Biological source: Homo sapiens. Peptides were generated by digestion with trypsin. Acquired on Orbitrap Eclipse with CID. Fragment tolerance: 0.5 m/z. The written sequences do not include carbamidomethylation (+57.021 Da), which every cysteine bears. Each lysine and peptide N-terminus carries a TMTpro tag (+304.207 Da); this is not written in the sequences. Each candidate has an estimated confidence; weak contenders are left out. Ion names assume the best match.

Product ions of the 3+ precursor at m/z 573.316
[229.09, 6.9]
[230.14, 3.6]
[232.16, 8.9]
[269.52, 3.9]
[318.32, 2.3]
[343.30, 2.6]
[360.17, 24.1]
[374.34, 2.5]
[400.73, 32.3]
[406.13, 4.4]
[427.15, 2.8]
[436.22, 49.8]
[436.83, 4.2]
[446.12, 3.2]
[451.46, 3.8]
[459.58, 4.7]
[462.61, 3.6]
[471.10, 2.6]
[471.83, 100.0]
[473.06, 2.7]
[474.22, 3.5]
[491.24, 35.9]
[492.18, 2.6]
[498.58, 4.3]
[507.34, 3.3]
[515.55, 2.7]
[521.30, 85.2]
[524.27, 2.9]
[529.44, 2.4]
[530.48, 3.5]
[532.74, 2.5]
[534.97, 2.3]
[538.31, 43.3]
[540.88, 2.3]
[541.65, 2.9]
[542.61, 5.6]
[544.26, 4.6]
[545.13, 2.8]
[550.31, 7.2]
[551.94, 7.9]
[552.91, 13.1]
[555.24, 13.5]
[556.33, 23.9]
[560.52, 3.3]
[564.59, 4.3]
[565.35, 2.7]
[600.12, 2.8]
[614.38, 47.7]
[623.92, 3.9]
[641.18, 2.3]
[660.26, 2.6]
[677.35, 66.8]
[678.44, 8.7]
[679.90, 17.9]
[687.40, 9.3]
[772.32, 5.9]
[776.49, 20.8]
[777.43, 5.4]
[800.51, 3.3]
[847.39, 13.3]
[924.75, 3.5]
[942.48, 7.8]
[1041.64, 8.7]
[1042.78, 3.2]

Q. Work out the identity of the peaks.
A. 232.16 is y2+ | 360.17 is y3+ | 491.24 is y4+ | 677.35 is y5+ | 776.49 is y6+ | 847.39 is y7+ | 687.40 is b4+ | 800.51 is b5+ | 400.73 is b5++ | 436.22 is b6++ | 942.48 is b7+ | 471.83 is b7++ | 1041.64 is b8+ | 521.30 is b8++ | 614.38 is b9++ | 679.90 is b10++ | 474.22 is y4-NH3+ | 660.26 is y5-NH3+ | 492.18 is y4+ M+1 | 678.44 is y5+ M+1 | 777.43 is y6+ M+1 | 1042.78 is b8+ M+1

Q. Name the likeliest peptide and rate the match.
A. GPLDLAAVWMQGR
Reliability: 99%